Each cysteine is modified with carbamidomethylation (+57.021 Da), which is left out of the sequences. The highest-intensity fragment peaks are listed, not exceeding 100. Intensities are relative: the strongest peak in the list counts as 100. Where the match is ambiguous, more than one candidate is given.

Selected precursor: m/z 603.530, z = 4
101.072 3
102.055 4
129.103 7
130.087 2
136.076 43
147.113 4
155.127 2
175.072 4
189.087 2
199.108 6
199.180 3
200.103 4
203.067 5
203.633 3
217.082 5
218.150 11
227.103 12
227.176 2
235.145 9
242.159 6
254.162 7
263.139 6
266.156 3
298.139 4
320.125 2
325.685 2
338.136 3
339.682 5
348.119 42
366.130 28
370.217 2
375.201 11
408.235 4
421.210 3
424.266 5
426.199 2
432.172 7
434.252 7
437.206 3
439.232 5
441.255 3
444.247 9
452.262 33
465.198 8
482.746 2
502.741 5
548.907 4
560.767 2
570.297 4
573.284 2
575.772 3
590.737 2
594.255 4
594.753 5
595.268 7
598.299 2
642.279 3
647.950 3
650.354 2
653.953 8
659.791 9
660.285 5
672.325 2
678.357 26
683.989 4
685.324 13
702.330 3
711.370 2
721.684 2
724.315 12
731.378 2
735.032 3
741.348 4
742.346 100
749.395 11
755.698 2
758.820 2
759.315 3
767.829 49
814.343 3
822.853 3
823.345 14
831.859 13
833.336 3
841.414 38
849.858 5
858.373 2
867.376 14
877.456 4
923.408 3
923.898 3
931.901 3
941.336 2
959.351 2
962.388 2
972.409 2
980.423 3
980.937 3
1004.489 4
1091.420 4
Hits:
* RPPTPEAQSEEERSDEEPEAK (confidence 99%)
Elemental formula: C98H155N29O42
Matched intensity: 40%
Bonds covered: 14 of 20
Protein: PAXIP1-associated glutamate-rich protein 1 (PAGR1, Q9BTK6)
Protein positions: 135-155
Taxon: Homo sapiens
Residues whose order the peaks leave open: R1-P2, P3-T4, E12-D15, P18-E19
Ion assignments: 101.072 (imm. Q); 102.055 (imm. E); 129.103 (y1-H2O); 130.087 (y1-NH3); 147.113 (y1); 218.150 (y2); 254.162 (b2); 266.156 (b5-H2O++); 298.139 (internal-PEA); 339.682 (b6++); 375.201 (b7++); 424.266 (a4); 426.199 (internal-PEAQ); 434.252 (b4-H2O); 439.232 (b8++); 444.247 (y4); 452.262 (b4); 482.746 (b9++); 573.284 (y5); 595.268 (y10++); 653.953 (y17+++); 659.791 (y11++); 678.357 (b6); 702.330 (y6); 724.315 (y12++); 731.378 (b7-H2O); 749.395 (b7); 758.820 (y13-H2O++); 759.315 (y13-NH3++); 767.829 (y13++); 822.853 (y14-H2O++); 823.345 (y14-NH3++); 831.859 (y14++); 858.373 (y15-H2O++); 867.376 (y15++); 877.456 (b8); 931.901 (y16++); 980.423 (y17++)

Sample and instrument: Taxonomy: Homo sapiens. The sample: material: prostate tissue, FFPE radical prostatectomy; extract: whole cell protein extract, FASP digest; method: super-SILAC spike-in, SAX fractionation, Q Exactive. enzyme=trypsin. The fragments were produced by HCD.